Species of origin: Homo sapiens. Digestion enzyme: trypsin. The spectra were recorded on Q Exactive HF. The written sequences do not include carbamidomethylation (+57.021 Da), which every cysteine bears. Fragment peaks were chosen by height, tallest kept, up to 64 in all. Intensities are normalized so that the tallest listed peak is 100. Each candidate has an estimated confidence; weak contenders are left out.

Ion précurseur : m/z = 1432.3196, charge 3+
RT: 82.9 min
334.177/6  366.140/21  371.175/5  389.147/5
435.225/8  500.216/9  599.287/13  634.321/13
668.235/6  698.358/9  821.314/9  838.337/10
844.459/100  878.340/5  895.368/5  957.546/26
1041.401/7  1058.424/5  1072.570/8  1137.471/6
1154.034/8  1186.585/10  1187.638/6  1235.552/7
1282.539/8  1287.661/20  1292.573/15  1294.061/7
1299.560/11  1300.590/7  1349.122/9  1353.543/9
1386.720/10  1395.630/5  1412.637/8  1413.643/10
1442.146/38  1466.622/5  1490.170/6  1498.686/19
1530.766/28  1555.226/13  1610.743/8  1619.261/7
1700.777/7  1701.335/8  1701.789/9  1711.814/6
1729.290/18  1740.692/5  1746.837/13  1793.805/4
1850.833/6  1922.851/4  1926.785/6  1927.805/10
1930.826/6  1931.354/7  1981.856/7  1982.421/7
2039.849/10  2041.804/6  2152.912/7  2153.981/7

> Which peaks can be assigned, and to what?
634.321 is y5, 844.459 is y7 +PI, 957.546 is y8 +I, 1072.570 is y9 +D, 1287.661 is y11 +TN, 1530.766 is y13 +GW, 1746.837 is y15 +TD, 1154.034 is y19(2+), 1235.552 is y20(2+) +Y, 1292.573 is y21(2+) +N, 1349.122 is y22(2+) +I, 1413.643 is y23(2+) +E, 1442.146 is y24(2+) +G, 1498.686 is y25(2+) +L, 1555.226 is y26(2+) +L, 1619.261 is y27(2+) +Q, 1700.777 is y28(2+) +Y, 1729.290 is y29(2+) +G, 1793.805 is y30(2+) +E, 1850.833 is y31(2+) +N, 1930.826 is y32(2+) +C, 334.177 is b3 +AVY, 435.225 is b4 +T, 838.337 is b7 +CNE, 895.368 is b8 +G, 1058.424 is b9 +Y, 1299.560 is b11 +QL, 1412.637 is b12 +L, 1711.814 is b15 +GEI, 1490.170 is y25-NH3(2+), 1610.743 is y27-NH3(2+), 821.314 is b7-NH3, 878.340 is b8-NH3, 1041.401 is b9-NH3, 1282.539 is b11-NH3, 1395.630 is b12-NH3, 371.175 is internal PIC, 389.147 is internal CEV, 500.216 is internal PICE, 599.287 is internal PICEV, 698.358 is internal PICEVV

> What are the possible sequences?
AVYTCNEGYQLLGEINYRECDTDGWTNDIPICEVVK
Est. probability: 99%

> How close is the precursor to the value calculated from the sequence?
Since the calculated m/z is 1432.3170, the error works out to +1.8 ppm.

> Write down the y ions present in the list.
y5, y7, y8, y9, y11, y13, y15, y19, y20, y21, y22, y23, y24, y25, y26, y27, y28, y29, y30, y31 and y32.

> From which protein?
Complement factor H (CFH, P08603), residues 110 to 145.